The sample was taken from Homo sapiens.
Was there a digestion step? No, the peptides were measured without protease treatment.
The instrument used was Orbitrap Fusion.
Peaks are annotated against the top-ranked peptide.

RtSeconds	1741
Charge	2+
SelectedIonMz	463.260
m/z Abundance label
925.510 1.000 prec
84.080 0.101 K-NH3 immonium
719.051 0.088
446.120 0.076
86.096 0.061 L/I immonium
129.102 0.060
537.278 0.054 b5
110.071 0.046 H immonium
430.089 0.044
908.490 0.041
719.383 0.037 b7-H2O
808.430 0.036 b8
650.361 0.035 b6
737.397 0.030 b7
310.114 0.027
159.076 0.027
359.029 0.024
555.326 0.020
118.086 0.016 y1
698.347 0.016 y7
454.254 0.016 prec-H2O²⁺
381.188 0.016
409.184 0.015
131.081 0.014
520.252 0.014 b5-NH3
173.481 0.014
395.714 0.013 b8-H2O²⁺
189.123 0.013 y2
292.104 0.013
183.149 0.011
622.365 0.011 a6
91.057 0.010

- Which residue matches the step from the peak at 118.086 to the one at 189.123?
  The residue mass of alanine (A) is 71.037, which matches the gap of 71.037.

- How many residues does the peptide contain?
  Residues: 9.

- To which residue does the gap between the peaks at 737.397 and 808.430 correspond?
  The gap equals 71.033 and corresponds to alanine (A), which has a residue mass of 71.037.

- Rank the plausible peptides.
  #1 KVGDHISAV - high, 99%

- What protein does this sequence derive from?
  Membrane-associated guanylate kinase, WW and PDZ domain-containing protein 3 (MAGI3, Q5TCQ9), residues 898 to 906.

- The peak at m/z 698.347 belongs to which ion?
  m/z 698.347 = y7; the last 7 residues (GDHISAV), charge 1+.

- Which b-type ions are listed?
  b5, b6, b7 and b8.